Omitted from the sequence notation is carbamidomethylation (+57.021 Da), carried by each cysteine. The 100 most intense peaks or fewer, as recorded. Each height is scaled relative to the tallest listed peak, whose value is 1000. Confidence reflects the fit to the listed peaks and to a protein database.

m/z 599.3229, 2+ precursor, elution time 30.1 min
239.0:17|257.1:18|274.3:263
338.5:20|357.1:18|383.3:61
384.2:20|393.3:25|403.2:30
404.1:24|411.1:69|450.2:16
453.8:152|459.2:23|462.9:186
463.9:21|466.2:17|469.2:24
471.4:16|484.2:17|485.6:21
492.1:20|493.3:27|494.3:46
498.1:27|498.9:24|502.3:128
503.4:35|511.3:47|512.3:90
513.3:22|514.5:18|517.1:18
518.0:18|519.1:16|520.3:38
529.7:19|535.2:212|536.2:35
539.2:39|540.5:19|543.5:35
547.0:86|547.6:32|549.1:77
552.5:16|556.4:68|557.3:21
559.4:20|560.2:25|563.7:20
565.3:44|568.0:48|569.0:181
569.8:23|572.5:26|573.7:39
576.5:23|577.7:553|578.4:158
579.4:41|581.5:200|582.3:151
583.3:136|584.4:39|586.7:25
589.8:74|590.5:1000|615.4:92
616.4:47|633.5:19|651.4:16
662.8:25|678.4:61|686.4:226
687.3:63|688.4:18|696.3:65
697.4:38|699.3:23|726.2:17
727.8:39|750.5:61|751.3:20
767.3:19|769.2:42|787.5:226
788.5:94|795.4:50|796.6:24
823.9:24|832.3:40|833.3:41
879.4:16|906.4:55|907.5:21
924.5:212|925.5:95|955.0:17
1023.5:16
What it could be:
  SGEHTALVEVR, 65%
  TGDHTALVEVR, 25%
Precursor neutral mass: 1196.631 Da
Explained peaks, taking the likeliest candidate:
- y_2, 274.3
- a_4, 383.3
- b_4-H2O, 393.3
- y_3, 403.2
- b_4, 411.1
- y_8-H2O 2+ or b_9-H2O 2+, 453.8
- y_8 2+ or b_9 2+, 462.9
- b_5-H2O, 494.3
- y_4, 502.3
- y_4 13C, 503.4
- b_5, 512.3
- b_5 13C, 513.3
- y_10-H2O 2+, 547.0
- b_6-H2O, 565.3
- b_6, 583.3
- b_6 13C, 584.4
- prec-H2O 2+, 590.5
- y_5, 615.4
- y_5 13C, 616.4
- b_7-H2O, 678.4
- y_6, 686.4
- y_6 13C, 687.3
- b_7, 696.3
- b_7 13C, 697.4
- y_7, 787.5
- y_7 13C, 788.5
- b_8, 795.4
- b_8 13C, 796.6
- b_9 or y_8, 924.5

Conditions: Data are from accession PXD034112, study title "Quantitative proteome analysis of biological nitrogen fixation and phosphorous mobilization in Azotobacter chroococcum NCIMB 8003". Digested with trypsin. Instrument: Orbitrap Fusion (fragmentation by CID). Fragment masses are of low resolution, good to about 0.5 m/z.